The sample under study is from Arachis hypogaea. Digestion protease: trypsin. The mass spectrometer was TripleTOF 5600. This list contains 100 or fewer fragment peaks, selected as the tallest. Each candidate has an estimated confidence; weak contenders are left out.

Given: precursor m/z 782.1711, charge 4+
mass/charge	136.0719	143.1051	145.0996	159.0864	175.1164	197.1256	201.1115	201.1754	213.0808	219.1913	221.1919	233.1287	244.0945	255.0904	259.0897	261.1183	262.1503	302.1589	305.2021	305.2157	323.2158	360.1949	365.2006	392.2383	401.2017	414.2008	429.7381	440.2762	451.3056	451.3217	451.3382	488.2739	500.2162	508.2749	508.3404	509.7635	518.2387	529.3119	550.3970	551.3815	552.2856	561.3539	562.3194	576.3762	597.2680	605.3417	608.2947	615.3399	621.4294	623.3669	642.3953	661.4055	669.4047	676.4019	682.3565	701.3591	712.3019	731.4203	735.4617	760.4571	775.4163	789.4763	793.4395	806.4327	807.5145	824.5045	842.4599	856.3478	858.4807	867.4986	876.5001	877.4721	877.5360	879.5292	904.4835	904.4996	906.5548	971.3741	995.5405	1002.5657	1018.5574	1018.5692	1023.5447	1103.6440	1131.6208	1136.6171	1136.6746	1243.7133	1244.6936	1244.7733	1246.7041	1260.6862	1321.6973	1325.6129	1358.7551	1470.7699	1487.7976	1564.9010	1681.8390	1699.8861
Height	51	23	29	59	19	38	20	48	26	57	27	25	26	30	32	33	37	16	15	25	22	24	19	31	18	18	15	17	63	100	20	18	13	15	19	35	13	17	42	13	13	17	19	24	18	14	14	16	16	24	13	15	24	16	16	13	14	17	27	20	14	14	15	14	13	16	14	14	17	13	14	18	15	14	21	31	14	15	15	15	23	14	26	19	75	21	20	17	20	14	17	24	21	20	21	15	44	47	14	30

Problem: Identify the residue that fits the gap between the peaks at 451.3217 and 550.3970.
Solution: The gap equals 99.0753 and corresponds to valine (V), which has a residue mass of 99.0684.

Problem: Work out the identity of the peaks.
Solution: y1 (451.3217); y2 (550.3970); y3 (621.4294); y4 (735.4617); y6 (877.5360); b1 (392.2383); b2 (529.3119); b3 (642.3953); b5 (904.4835); b6^2+ (509.7635); b7 (1131.6208); b8 (1244.6936); b9 (1358.7551); b10 (1487.7976); b12 (1699.8861); y5-NH3 (789.4763); y7-NH3^2+ (488.2739); b10-NH3 (1470.7699); b12-H2O (1681.8390); a5 (876.5001); tag ion (305.2157)

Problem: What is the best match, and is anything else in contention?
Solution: {"(itraq8)-SHLFDNIINEPDFWTDAANAVK(itraq8)": 0.99}
Probably co-isolated: (itraq8)-EGAVNTFLPVLPYVPVSADGSDGYDSR, charge 4, m/z 783.16; its peaks: b3 (562.3194); y5 (597.2680); y8 (856.3478); y9 (971.3741); b7 (1023.5447)